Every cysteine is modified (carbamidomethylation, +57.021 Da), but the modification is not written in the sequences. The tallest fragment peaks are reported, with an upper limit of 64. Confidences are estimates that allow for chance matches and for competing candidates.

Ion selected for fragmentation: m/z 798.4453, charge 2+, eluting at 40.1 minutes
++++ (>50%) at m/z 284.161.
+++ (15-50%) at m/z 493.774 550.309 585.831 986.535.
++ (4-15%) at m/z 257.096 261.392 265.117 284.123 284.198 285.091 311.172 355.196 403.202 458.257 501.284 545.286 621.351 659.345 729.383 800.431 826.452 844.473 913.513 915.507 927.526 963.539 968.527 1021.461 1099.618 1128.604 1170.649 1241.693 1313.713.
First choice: MTGLLTQVAALAAAPAP
Assignment confidence: near certain
Mods: none | Formula: C71H122N18O21S | Precursor mass error: +0.5 ppm | Share of listed intensity explained: 52% | From protein: Chaperone protein HtpG (htpG, Q1CZI7) | Protein positions: 628-644 | Species: Myxococcus xanthus | Precursor neutral mass: 1594.876 Da | Order taken from the database: M1-L4, L5-V8, P15-P17
Assigned peaks: y3 284.161, y4 355.196, b4 403.202, b8 844.473, b9 915.507, b10 986.535, b11 1099.618, b12 1170.649, b13 1241.693, b8-H2O 826.452, b10-H2O 968.527, int(GLL) 284.198, int(AAAP) 311.172

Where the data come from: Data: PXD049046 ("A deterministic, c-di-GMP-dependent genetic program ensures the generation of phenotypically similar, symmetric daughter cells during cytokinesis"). Derived from Myxococcus xanthus. Recorded for this sample: material: cells; treatment: biotin 100 µM and cephalexin 35 µg/ml; time: 4 h; medium: 1% CTT liquid medium; extract: streptavidin enrichment of biotinylated proteins, on-bead tryptic digest. Proteins were proteolysed with trypsin. MS instrument: Orbitrap Exploris 480 | fragmentation: HCD.